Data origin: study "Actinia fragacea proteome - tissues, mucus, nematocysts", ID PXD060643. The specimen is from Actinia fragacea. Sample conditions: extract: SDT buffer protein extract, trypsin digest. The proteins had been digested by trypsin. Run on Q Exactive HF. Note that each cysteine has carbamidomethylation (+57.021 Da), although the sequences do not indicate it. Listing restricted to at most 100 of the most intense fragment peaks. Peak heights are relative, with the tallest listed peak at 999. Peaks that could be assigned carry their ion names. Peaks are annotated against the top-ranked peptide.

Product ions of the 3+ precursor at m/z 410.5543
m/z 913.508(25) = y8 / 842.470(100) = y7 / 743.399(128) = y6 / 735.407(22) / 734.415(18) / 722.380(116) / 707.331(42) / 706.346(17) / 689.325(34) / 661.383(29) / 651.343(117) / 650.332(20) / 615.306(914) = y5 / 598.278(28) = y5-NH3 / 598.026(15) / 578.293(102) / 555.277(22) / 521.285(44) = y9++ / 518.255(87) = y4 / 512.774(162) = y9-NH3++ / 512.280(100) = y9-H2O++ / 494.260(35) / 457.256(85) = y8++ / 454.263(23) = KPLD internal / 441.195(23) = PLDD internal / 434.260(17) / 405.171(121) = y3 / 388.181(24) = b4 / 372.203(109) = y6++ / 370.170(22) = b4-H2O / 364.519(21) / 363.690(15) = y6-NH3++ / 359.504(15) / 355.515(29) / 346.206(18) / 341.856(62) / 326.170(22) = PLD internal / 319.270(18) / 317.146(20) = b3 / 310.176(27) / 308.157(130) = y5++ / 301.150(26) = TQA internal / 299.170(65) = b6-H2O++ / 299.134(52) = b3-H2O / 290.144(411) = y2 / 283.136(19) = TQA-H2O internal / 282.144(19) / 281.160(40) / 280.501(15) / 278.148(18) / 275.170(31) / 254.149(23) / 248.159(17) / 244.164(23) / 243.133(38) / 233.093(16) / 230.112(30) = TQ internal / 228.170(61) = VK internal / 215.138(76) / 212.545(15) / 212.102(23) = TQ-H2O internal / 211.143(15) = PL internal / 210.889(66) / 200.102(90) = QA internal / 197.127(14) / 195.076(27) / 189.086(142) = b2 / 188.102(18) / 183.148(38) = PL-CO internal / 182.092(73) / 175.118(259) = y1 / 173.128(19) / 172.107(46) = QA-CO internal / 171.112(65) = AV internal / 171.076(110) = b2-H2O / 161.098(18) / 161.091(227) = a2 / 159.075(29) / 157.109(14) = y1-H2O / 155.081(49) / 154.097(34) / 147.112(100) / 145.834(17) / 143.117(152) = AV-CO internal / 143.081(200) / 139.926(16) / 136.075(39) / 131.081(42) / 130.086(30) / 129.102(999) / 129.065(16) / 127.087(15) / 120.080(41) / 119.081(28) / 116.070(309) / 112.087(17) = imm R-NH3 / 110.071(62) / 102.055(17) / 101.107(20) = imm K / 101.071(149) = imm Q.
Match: STQAVKPLDDR [secure]
Matched intensity: 55%
Backbone bonds with an ion: 9 of 10
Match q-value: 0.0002
Protein match: Uncharacterized protein LOC116298724 (LOC116298724, A0A6P8IBY6)
Residues whose order the peaks leave open: S1-T2